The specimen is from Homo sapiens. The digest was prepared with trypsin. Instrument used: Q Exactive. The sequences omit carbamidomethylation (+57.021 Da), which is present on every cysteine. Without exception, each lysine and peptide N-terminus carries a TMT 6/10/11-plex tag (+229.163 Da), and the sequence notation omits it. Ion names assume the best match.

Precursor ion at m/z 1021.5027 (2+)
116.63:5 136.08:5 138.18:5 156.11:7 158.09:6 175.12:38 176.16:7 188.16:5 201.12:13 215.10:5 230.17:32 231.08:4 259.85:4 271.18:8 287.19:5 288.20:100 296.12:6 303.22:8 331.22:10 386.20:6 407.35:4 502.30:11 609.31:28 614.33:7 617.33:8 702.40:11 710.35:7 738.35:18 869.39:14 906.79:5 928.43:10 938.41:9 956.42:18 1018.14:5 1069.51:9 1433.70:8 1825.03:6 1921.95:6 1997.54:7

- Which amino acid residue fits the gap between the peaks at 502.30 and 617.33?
  Observed difference: 115.03. Matching residue: aspartate (D). Residue mass: 115.03.

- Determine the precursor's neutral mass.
  Computed: 2040.991 Da. Method: (m/z − 1.00728) × 2.

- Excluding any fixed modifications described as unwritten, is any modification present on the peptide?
  The answer is no.

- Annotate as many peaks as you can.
  288.20 (y2) | 175.12 (y1) | 230.17 (whole tag) | 609.31 (b3) | 956.42 (b6) | 738.35 (b4) | 869.39 (b5) | 201.12 (int. SL) | 502.30 (y4) | 928.43 (a6) | 331.22 (b1) | 938.41 (b6-H2O) | 1069.51 (b7) | 617.33 (y5) | 303.22 (a1) | 271.18 (y2-NH3) | 1433.70 (y12) | 710.35 (a4) | 386.20 (y3-NH3) | 158.09 (y1-NH3) | 136.08 (immonium Y) | 215.10 (int. DV)

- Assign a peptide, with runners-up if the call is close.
  TYDEMSLIQDDVDLR (secure)